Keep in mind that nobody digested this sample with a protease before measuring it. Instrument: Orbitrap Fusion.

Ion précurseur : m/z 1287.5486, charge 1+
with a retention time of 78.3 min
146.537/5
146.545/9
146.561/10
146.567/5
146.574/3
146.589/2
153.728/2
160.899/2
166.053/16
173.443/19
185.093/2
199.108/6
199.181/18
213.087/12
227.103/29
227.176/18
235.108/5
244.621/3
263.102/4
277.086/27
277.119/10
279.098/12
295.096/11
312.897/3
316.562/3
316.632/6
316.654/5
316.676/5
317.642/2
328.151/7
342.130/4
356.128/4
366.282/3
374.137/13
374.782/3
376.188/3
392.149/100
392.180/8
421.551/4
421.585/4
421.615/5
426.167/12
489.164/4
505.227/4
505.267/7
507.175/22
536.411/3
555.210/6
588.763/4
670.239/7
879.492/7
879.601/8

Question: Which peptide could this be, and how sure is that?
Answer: IIYDFEDPEM(+15.99) 0.99

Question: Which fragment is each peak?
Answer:
166.053: y1+
295.096: y2+
392.149: y3+
507.175: y4+
227.176: b2+
505.267: b4+
277.086: y2-H2O+
328.151: y3-CH4SO+
374.137: y3-H2O+
489.164: y4-H2O+
199.181: a2+
342.130: internal EDP
392.180: internal IYD
426.167: internal YDF
555.210: internal YDFE

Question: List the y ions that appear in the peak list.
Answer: y1, y2, y3 and y4.

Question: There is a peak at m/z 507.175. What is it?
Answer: The signal at m/z 507.175 is annotated y4+: the last 4 residues (DPEM), charge 1+.

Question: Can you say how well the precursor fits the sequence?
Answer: The error is +2.8 ppm, given a calculated m/z of 1287.5449.

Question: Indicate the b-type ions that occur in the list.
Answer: b2 and b4.